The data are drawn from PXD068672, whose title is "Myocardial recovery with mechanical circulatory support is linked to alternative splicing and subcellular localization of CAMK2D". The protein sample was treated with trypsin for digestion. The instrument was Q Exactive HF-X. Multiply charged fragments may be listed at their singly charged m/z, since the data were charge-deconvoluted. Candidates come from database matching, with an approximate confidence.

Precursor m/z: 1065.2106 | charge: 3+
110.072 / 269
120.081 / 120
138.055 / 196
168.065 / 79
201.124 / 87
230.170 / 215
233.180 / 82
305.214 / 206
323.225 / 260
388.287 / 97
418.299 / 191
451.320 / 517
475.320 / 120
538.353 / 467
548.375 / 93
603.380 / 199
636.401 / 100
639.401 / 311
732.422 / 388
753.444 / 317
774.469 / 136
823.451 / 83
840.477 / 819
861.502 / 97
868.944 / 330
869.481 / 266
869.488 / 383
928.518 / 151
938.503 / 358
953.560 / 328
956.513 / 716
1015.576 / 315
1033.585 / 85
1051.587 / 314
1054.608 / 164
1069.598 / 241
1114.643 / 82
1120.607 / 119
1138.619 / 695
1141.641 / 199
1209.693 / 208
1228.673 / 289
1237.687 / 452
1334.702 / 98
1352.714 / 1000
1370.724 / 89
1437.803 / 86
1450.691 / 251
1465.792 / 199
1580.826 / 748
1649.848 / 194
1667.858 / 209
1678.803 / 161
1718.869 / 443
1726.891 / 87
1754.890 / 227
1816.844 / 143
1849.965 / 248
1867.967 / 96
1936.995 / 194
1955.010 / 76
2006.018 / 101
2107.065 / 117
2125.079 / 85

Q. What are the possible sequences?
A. (tmtpro)-GLQEHSIS(ph)VDLDSSLSSTLSNTSK(tmtpro), near certain, 98%

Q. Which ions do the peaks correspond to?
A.
b10-98	1352.71
y5	840.48
b12-98	1580.83
b6	956.51
b8-98	1138.62
y1	451.32
y2	538.35
b9-98	1237.69
b4	732.42
b6-18	938.50
y6	953.56
y4	753.44
b7-18	1051.59
y3	639.40
y9	1228.67
imm(H)	110.07
b5	869.48
b10	1450.69
b7	1069.60
b14-98	1754.89
b13-98	1667.86
whole tag	305.21
b3	603.38
y8	1141.64
b11-98	1465.79
y7	1054.61
b12	1678.80
a6	928.52
b2	475.32
b15-98	1867.97
y14-17	1726.89
int SI	201.12
y5-17	823.45
b16-98	1955.01

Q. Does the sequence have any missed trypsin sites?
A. None.

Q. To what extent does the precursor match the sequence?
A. A theoretical m/z of 1065.2089 puts the error at +1.6 ppm.